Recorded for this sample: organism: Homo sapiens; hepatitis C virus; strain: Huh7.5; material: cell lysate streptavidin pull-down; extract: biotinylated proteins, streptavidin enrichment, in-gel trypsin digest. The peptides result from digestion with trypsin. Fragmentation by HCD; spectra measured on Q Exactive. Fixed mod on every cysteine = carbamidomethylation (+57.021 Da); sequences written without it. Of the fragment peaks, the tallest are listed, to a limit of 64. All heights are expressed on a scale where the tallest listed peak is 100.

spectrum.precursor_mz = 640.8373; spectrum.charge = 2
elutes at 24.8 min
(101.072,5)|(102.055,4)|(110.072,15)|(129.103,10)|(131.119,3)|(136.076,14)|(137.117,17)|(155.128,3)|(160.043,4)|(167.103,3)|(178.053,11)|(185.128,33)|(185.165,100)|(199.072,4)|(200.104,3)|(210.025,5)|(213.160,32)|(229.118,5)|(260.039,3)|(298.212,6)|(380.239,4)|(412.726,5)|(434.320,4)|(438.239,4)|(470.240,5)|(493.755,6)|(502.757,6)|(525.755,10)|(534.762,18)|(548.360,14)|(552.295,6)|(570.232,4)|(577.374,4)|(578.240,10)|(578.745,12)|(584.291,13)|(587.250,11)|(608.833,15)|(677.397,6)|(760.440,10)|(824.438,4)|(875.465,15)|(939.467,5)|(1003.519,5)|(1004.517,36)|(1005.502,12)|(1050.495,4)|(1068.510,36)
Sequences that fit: {"LVEDM[+15.9949]ENK[+8.0142]IR[+10.0083]": "very high, 99%"}
Mods: oxidation on M5, a heavy SILAC label on K8 and a heavy SILAC label on R10
Molecular formula: C40[13C]12H91N9[15N]6O19S
Intensity explained: 70%
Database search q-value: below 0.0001
Protein: F-actin-capping protein subunit beta (CAPZB, P47756)
Order taken from the database: none
What each peak is: y1 185.13, y2 298.21, y3 434.32, y4 548.36, y5 677.40, y6 824.44, y6++ 412.73, y7 939.47, y7++ 470.24, y8 1068.51, y8++ 534.76, y9++ 584.29, b2 213.16, y6-CH4SO 760.44, y7-CH4SO 875.47, y7-CH4SO++ 438.24, y8-CH4SO 1004.52, y8-H2O 1050.50, y8-CH4SO++ 502.76, y8-H2O++ 525.76, y9-CH4SO++ 552.30, a2 185.17, p-CH4SO++ 608.83, internal VE 229.12, E immonium 102.06